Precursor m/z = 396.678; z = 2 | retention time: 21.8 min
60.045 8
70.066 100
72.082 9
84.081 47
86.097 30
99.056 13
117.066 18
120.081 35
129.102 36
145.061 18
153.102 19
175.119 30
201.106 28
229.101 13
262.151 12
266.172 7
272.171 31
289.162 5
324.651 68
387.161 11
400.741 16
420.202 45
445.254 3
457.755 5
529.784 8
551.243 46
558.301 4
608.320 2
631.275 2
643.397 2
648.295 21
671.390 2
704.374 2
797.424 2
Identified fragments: immonium S at 60.05; immonium P at 70.07; a2 at 117.07; b2 at 145.06; y1 at 175.12; int. PM-CO at 201.11; int. PM at 229.10; y2 at 289.16; y5++ at 324.65; y3 at 420.20; y4 at 551.24; y5-NH3 at 631.28; y5 at 648.30
Likeliest peptide: GSPMMNR (99%)
Molecular formula: C30H53N11O10S2
Bond coverage: 5 of 6
Species: Mus musculus
Order not fixed by the main ion series: G1-S2

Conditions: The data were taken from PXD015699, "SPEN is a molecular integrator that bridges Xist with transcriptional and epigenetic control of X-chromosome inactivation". Taxonomy: Mus musculus. Sample conditions: material: nuclear extract; extract: GFP-trap immunoprecipitate. Digested with trypsin. MS instrument: Q Exactive HF-X | fragmentation: HCD.